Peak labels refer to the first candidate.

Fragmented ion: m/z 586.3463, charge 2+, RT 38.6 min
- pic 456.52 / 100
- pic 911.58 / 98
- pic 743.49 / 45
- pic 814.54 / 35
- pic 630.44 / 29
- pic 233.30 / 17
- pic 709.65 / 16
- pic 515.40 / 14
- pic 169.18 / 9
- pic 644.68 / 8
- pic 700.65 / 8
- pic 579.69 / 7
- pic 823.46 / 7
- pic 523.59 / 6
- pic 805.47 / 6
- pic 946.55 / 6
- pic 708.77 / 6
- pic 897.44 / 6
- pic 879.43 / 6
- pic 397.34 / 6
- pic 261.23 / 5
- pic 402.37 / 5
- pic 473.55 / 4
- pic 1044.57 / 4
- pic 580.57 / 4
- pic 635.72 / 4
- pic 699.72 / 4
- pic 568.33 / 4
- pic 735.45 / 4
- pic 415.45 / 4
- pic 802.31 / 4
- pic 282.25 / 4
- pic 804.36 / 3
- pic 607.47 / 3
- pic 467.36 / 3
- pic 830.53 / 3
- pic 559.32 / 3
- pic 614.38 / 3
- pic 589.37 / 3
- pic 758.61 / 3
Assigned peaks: y3 +LNR at 402.37 | y4 +L at 515.40 | y5 +D at 630.44 | y6 +I at 743.49 | y7 +A at 814.54 | y8 +P at 911.58 | y8++ at 456.52 | b2 +FL at 261.23 | a2 at 233.30
Sequence: FLPAIDLLNR
Match confidence: 99%
Mods: none
Formula: C55H90N14O14
Share of listed intensity explained: 68%
Observed mass: 1170.678 Da
Order not shown by the fragments: F1-L2, L8-R10

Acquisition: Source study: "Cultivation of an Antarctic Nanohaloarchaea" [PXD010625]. The sample: run type: fraction series; organism: Candidatus Nanohaloarchaeum antarcticus with Halorubrum lacusprofundi (enrichment co-culture); material: cells (whole cell protein extract); extract: SDS-PAGE gel slice, in-gel trypsin digest; fraction: gel slice below 52 kDa. Proteolysis: trypsin. MS used: Orbitrap Fusion Lumos. Fragment tolerance: 0.5 m/z.